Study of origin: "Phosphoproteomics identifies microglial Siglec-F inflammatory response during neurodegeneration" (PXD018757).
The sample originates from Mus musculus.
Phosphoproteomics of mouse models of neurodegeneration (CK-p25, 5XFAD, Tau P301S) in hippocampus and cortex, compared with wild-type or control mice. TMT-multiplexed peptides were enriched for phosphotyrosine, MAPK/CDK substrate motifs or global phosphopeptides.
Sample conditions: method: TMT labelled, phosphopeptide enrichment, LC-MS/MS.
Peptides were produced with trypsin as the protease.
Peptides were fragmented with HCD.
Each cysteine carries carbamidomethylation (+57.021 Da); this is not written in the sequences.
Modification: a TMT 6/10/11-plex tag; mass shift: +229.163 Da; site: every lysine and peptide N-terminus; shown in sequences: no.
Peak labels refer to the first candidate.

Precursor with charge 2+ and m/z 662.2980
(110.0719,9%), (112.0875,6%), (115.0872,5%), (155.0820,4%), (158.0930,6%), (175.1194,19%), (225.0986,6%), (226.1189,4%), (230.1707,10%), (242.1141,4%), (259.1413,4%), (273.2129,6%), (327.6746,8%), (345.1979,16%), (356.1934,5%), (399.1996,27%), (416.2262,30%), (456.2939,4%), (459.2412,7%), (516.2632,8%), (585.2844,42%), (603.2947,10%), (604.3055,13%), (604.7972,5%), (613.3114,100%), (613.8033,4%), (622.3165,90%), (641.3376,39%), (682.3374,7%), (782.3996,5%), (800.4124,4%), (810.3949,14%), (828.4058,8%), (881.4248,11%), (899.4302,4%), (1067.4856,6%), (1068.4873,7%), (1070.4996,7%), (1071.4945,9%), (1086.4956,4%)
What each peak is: 112.0875 (imm R-17) | 155.0820 (internal PG) | 158.0930 (y1-17) | 175.1194 (y1) | 226.1189 (internal PQ) | 230.1707 (cleaved tag) | 242.1141 (internal PGS) | 345.1979 (b1) | 399.1996 (y4-17) | 416.2262 (y4) | 459.2412 (b2) | 516.2632 (b3) | 585.2844 (b4-98) | 613.3114 (p-98^2) | 641.3376 (y6) | 682.3374 (b5-98) | 810.3949 (b6-98) | 881.4248 (y9-98)
Candidates, best first:
  DNGS[+79.9663]PQPGSR: almost certain
Monoisotopic mass: 1322.5819 Da | Cleavages seen: 6 of 9 | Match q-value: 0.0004